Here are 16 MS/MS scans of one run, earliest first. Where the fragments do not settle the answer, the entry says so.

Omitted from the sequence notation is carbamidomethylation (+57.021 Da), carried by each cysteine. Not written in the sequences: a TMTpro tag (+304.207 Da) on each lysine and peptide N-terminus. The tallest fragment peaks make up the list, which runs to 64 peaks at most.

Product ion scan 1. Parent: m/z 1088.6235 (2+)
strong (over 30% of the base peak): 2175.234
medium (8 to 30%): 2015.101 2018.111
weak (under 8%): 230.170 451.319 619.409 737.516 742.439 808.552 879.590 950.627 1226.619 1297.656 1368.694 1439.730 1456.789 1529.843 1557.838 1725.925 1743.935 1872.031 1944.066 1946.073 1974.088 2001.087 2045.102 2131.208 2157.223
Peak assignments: 451.32 is y1 | 619.41 is y3 | 1226.62 is y8 | 1297.66 is y9 | 1368.69 is y10 | 1439.73 is y11 | 737.52 is b1 | 808.55 is b2 | 879.59 is b3 | 950.63 is b4 | 1456.79 is b8 | 1557.84 is b9 | 1725.93 is b11 | 1529.84 is a9
Putative peptide: KAAAPEEETPAK, carrying a sodium ion in place of a proton (+21.982 Da) at an undetermined site
Confidence: 0.40

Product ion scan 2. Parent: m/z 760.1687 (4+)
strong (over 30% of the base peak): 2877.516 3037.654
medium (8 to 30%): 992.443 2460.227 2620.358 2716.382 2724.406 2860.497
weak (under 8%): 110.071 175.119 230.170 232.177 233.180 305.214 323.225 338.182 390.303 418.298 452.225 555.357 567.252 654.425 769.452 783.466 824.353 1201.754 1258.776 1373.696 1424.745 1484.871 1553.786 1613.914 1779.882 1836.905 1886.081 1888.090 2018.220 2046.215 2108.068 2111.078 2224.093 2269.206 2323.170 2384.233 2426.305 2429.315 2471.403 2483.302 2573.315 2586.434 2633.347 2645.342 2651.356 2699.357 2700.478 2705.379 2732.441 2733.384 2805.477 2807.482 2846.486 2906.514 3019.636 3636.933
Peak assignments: 175.12 is y1 | 338.18 is y2 | 452.23 is y3 | 567.25 is y4 | 824.35 is y6 | 992.44 is y8 | 1424.75 is y9 | 1553.79 is y10 | 1779.88 is y12 | 1836.91 is y13 | 2269.21 is y14 | 2384.23 is y15 | 2483.30 is y16 | 2620.36 is y17 | 418.30 is b1 | 555.36 is b2 | 654.43 is b3 | 769.45 is b4 | 1201.75 is b5 | 1258.78 is b6 | 1484.87 is b8 | 1613.91 is b9 | 2046.22 is b10 | 2471.40 is b14 | 2586.43 is b15 | 2700.48 is b16 | 390.30 is a1 | 2018.22 is a10 | 3037.65 is parent | 110.07 is immonium H | 305.21 is whole tag
Putative peptide: IHVDKGPEEKPAQEN[Deamidated]NYR
Confidence: 0.98

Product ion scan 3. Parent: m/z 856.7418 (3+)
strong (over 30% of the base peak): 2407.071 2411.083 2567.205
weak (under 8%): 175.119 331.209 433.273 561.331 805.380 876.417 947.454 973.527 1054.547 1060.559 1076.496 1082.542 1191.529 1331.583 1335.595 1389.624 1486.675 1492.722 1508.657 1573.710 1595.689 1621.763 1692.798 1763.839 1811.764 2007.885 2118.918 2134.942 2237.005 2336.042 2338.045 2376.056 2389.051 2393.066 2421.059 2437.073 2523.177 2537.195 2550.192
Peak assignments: 175.12 is y1 | 331.21 is y3 | 805.38 is y9 | 876.42 is y10 | 947.45 is y11 | 1076.50 is y12 | 1191.53 is y13 | 1389.62 is y15 | 1486.68 is y16 | 1573.71 is y17 | 1811.76 is y19 | 2007.89 is y21 | 433.27 is b1 | 561.33 is b2 | 1082.54 is b7 | 1492.72 is b11 | 1621.76 is b12 | 1692.80 is b13 | 1763.84 is b14 | 2118.92 is y22-17 | 1054.55 is a7
Putative peptide: QQPVSESPPTDEAAGSGGSEVGR, carrying a sodium ion in place of a proton (+21.982 Da) at an undetermined site
Confidence: 0.90

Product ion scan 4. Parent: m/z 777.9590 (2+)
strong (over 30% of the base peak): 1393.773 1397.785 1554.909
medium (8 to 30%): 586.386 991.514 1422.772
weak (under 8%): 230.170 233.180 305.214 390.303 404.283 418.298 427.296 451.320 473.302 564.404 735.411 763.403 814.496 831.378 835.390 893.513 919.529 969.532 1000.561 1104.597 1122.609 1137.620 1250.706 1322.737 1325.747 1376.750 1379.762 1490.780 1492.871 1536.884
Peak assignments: 451.32 is y1 | 564.40 is y2 | 814.50 is y4 | 1000.56 is y6 | 1137.62 is y7 | 418.30 is b1 | 991.51 is b6 | 1104.60 is b7 | 390.30 is a1 | 1554.91 is parent | 305.21 is whole tag
Putative peptide: IHGEIDIK + a sodium ion in place of a proton (+21.982 Da) (site open)
Confidence: 0.40

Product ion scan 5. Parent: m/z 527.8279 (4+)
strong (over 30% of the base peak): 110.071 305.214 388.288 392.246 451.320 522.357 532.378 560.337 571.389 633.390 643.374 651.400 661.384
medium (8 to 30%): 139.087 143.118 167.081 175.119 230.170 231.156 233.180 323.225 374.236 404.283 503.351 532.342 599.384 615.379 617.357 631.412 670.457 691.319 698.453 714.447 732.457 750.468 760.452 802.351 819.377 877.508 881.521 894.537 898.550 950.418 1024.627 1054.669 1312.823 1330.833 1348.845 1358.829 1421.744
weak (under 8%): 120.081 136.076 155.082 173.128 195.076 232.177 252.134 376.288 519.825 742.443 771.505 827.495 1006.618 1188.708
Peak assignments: 451.32 is y1 | 522.36 is y2 | 651.40 is y3 | 750.47 is y4 | 1348.85 is y7 | 392.25 is b1 | 560.34 is b3 | 661.38 is b4 | 760.45 is b5 | 1358.83 is b8 | 633.39 is y3-18 | 732.46 is y4-18 | 1330.83 is y7-18 | 643.37 is b4-18 | 742.44 is b5-18 | 532.34 is a3 | 139.09 is int(S[Dehydrated]P-28) | 167.08 is int(S[Dehydrated]P) | 532.38 is int(VK) | 599.38 is int(KS[Dehydrated]P) | 698.45 is int(VKS[Dehydrated]P) | 305.21 is whole tag
Putative peptide: SPATVKS[Dehydrated]PVEAK
Confidence: 0.75
Other possibilities: SPATVKSPVE[Dehydrated]AK (0.10)
These differ only in where the modification sits.

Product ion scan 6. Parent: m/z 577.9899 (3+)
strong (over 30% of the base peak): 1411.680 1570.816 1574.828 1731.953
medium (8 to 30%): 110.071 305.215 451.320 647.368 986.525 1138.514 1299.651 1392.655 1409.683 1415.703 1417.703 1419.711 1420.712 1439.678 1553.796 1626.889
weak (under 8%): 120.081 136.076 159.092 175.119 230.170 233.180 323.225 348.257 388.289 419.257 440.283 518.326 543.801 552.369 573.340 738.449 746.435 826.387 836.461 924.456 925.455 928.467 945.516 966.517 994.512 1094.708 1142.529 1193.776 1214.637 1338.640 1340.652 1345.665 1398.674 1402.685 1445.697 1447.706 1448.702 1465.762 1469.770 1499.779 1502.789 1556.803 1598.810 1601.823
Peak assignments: 451.32 is y1 | 552.37 is y2 | 738.45 is y3 | 986.53 is y5 | 1214.64 is y7 | 419.26 is b1 | 518.33 is b2 | 647.37 is b3 | 746.44 is b4 | 994.51 is b6 | 966.52 is a6 | 1731.95 is parent | 159.09 is immonium W | 305.22 is whole tag
Putative peptide: NVEVPEWTK plus a sodium ion in place of a proton (+21.982 Da), site not determined
Confidence: 0.40

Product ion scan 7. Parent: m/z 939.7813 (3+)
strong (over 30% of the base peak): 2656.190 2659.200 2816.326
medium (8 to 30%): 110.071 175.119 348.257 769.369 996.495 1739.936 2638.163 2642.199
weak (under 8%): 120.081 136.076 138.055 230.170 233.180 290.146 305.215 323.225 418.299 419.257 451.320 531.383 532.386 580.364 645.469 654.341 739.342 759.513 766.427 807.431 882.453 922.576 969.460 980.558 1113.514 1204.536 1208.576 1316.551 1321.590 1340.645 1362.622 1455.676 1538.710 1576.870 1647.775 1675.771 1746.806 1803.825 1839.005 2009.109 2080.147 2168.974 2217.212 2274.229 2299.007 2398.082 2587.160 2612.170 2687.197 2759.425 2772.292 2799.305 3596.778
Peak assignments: 175.12 is y1 | 290.15 is y2 | 969.46 is y9 | 1113.51 is y11 | 1340.65 is y13 | 1455.68 is y14 | 2168.97 is y21 | 419.26 is b1 | 807.43 is b5 | 120.08 is immonium F | 305.22 is whole tag
Putative peptide: NVMSAFGLTDDQVSGPPSAPTEDR, carrying a sodium ion in place of a proton (+21.982 Da) at an undetermined site
Confidence: 0.40

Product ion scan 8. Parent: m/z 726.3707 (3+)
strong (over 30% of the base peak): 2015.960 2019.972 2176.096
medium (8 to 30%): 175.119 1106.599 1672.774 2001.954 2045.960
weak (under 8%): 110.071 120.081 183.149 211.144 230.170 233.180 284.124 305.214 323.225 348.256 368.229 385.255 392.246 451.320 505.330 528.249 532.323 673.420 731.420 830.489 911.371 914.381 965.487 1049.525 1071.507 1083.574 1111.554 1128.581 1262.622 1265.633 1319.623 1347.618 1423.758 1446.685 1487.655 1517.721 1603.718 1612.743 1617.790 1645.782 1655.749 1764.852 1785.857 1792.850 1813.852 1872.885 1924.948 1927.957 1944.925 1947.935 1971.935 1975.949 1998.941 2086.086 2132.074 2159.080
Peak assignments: 175.12 is y1 | 385.26 is y3 | 532.32 is y4 | 731.42 is y6 | 830.49 is y7 | 1106.60 is y9 | 1672.77 is y14 | 1785.86 is y15 | 392.25 is b1 | 505.33 is b2 | 673.42 is b4 | 1071.51 is b7 | 1347.62 is b9 | 1446.69 is b10 | 1517.72 is b11 | 1645.78 is b12 | 1792.85 is b13 | 368.23 is y3-17 | 1487.66 is y12-17 | 1655.75 is y14-17 | 1872.89 is b14-17 | 1319.62 is a9 | 1617.79 is a12 | 1764.85 is a13 | 120.08 is immonium F | 305.21 is whole tag
Putative peptide: SIPACTDFEVAQFPLR with a sodium ion in place of a proton (+21.982 Da); the site is not settled
Confidence: 0.90

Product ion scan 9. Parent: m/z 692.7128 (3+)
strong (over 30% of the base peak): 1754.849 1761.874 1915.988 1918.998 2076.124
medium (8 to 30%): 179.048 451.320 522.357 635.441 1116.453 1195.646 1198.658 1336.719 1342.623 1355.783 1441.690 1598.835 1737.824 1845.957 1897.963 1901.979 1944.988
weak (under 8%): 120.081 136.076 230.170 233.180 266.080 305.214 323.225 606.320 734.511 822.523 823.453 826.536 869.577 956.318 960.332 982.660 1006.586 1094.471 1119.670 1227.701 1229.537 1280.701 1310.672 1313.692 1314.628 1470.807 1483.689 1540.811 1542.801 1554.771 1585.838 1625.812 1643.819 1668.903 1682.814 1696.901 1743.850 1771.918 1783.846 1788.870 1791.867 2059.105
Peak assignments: 451.32 is y1 | 522.36 is y2 | 635.44 is y3 | 734.51 is y4 | 1355.78 is y10 | 1470.81 is y11 | 1585.84 is y12 | 606.32 is b2 | 1116.45 is b7 | 1229.54 is b8 | 1342.62 is b9 | 1441.69 is b10 | 1554.77 is b11 | 1625.81 is b12 | 1314.63 is a9 | 2076.12 is parent | 305.21 is whole tag
Putative peptide: WDDSGNDIIVLAK and a sodium ion in place of a proton (+21.982 Da), position not fixed by the fragments
Confidence: 0.90

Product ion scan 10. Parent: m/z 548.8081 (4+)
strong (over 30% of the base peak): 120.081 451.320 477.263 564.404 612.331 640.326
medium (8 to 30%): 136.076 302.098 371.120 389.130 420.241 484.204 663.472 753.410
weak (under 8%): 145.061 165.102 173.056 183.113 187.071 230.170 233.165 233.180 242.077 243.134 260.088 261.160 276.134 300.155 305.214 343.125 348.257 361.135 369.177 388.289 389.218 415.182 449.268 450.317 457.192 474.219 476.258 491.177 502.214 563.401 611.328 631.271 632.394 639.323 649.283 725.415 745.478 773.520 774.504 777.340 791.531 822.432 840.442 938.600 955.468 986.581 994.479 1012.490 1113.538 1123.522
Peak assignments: 451.32 is y1 | 564.40 is y2 | 663.47 is y3 | 791.53 is y4 | 938.60 is y5 | 420.24 is b1 | 477.26 is b2 | 640.33 is b3 | 753.41 is b4 | 840.44 is b5 | 955.47 is b6 | 1012.49 is b7 | 773.52 is y4-18 | 774.50 is y4-17 | 822.43 is b5-18 | 994.48 is b7-18 | 1123.52 is b8-18 | 449.27 is a2 | 612.33 is a3 | 725.42 is a4 | 145.06 is int(N[Deamidated]G-28) | 173.06 is int(N[Deamidated]G) | 187.07 is int(GE) | 233.17 is int(LF-28) | 242.08 is int(SN[Deamidated]G-18) | 243.13 is int(EL) | 260.09 is int(SN[Deamidated]G) | 261.16 is int(LF) | 276.13 is int(FQ) | 300.16 is int(GEL) | 302.10 is int(N[Deamidated]GE) | 389.13 is int(SN[Deamidated]GE) | 389.22 is int(LFQ) | 415.18 is int(N[Deamidated]GEL) | 120.08 is immonium F | 136.08 is immonium Y | 305.21 is whole tag
Putative peptide: DGYISN[Deamidated]GELFQVLK
Confidence: 0.90

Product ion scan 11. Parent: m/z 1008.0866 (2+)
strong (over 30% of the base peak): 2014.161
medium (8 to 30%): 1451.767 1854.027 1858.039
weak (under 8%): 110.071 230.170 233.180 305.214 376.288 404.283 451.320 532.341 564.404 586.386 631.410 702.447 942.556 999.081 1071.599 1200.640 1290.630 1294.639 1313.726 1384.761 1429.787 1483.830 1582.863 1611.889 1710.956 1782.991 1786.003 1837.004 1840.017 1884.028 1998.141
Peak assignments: 451.32 is y1 | 564.40 is y2 | 1071.60 is y6 | 1200.64 is y7 | 1313.73 is y8 | 1384.76 is y9 | 1483.83 is y10 | 1611.89 is y11 | 404.28 is b1 | 532.34 is b2 | 631.41 is b3 | 702.45 is b4 | 1451.77 is b10 | 376.29 is a1 | 999.08 is parent-18(2+) | 305.21 is whole tag
Putative peptide: VQVALEELQDLK plus a sodium ion in place of a proton (+21.982 Da), site not determined
Confidence: 0.90

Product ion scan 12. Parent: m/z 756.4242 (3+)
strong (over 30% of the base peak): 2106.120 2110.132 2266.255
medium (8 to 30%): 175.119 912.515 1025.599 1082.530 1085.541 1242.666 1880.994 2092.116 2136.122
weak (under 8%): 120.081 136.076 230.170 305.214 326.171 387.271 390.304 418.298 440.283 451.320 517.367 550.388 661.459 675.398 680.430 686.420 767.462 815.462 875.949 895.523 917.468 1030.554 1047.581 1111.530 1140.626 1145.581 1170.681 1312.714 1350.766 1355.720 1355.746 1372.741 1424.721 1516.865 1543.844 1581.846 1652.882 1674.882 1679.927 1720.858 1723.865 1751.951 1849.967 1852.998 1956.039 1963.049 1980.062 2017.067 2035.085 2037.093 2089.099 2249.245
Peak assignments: 175.12 is y1 | 387.27 is y3 | 686.42 is y6 | 815.46 is y7 | 912.52 is y8 | 1025.60 is y9 | 1372.74 is y12 | 875.95 is y15(2+) | 1849.97 is y16 | 418.30 is b1 | 517.37 is b2 | 680.43 is b3 | 767.46 is b4 | 895.52 is b5 | 1242.67 is b8 | 1355.75 is b9 | 1581.85 is b11 | 1652.88 is b12 | 1751.95 is b13 | 1880.99 is b14 | 1980.06 is b15 | 1145.58 is y10-17 | 1355.72 is y12-17 | 1963.05 is b15-17 | 390.30 is a1 | 1853.00 is a14 | 136.08 is immonium Y | 305.21 is whole tag
Putative peptide: LVYSQPLDLPEAVEVIR and a sodium ion in place of a proton (+21.982 Da), position not fixed by the fragments
Confidence: 0.90

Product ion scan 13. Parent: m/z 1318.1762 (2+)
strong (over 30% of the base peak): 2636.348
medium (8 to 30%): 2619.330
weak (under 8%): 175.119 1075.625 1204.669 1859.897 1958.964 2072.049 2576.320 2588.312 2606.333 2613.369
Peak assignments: 175.12 is y1 | 1075.63 is y10 | 1204.67 is y11
Putative peptide: QGQYSPMAIEEQVAVIYAGVR with a sodium ion in place of a proton (+21.982 Da) (unlocalised)
Confidence: 0.40

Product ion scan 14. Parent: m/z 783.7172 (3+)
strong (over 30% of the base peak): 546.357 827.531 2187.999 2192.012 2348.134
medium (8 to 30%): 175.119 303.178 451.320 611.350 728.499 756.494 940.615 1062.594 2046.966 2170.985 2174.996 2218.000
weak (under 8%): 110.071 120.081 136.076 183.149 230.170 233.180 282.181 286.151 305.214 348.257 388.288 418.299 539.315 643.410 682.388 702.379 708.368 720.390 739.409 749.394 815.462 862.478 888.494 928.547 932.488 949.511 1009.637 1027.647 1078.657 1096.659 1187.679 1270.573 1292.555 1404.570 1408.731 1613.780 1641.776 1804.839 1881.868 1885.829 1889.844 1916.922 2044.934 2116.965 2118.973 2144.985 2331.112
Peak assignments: 175.12 is y1 | 303.18 is y2 | 708.37 is y5 | 1270.57 is y10 | 1881.87 is y15 | 539.32 is b2 | 702.38 is b3 | 815.46 is b4 | 928.55 is b5 | 1641.78 is b11 | 1804.84 is b12 | 2046.97 is b14 | 286.15 is y2-17 | 1404.57 is y11-17 | 1613.78 is a11 | 136.08 is immonium Y | 305.21 is whole tag
Putative peptide: YAYLLESTMNEYIEQR + a sodium ion in place of a proton (+21.982 Da) (site open)
Confidence: 0.40

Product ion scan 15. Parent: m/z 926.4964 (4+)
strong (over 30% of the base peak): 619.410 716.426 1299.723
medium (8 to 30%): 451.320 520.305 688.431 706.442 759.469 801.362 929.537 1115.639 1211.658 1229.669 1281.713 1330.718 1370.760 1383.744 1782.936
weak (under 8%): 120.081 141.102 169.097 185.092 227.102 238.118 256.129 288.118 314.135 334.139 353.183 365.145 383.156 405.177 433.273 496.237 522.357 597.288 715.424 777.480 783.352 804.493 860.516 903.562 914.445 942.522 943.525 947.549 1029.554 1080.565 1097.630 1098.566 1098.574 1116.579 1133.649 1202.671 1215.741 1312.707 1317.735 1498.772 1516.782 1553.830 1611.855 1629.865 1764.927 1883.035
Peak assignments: -
Putative peptide: not identified

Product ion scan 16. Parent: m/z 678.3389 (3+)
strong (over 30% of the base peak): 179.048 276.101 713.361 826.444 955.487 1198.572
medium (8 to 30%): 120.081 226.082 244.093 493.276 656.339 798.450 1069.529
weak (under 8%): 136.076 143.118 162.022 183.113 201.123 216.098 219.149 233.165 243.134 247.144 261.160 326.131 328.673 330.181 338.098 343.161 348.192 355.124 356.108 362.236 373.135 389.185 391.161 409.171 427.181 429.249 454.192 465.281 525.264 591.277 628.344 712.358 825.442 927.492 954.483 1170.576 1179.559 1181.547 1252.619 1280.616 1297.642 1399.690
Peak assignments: 179.05 is y1 | 276.10 is y2 | 389.19 is y3 | 362.24 is b1 | 493.28 is b2 | 656.34 is b3 | 713.36 is b4 | 826.44 is b5 | 955.49 is b6 | 1069.53 is b7 | 1198.57 is b8 | 1297.64 is b9 | 1181.55 is b8-17 | 1280.62 is b9-17 | 465.28 is a2 | 628.34 is a3 | 798.45 is a5 | 927.49 is a6 | 1170.58 is a8 | 183.11 is int(LS-18) | 201.12 is int(LS) | 216.10 is int(EN-28) | 219.15 is int(VF-28) | 226.08 is int(EN-18) | 233.17 is int(FL-28) | 243.13 is int(IE) | 244.09 is int(EN) | 247.14 is int(VF) | 261.16 is int(FL) | 330.18 is int(FLS-18) | 343.16 is int(NEV) | 348.19 is int(FLS) | 355.12 is int(ENE-18) | 373.14 is int(ENE) | 120.08 is immonium F | 136.08 is immonium Y
Putative peptide: GMYGIENEVFLSLPC
Confidence: 0.99

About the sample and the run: Species: Rattus norvegicus. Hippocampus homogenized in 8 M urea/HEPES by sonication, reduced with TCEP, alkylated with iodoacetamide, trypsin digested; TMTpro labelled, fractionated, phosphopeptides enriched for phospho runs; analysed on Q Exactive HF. Sample conditions: material: hippocampus; time: aged (70 weeks old at start); tmt mix: ethanol gavage and water gavage rats; fraction: 2. The proteins underwent trypsin digestion. Data were collected on Q Exactive HF.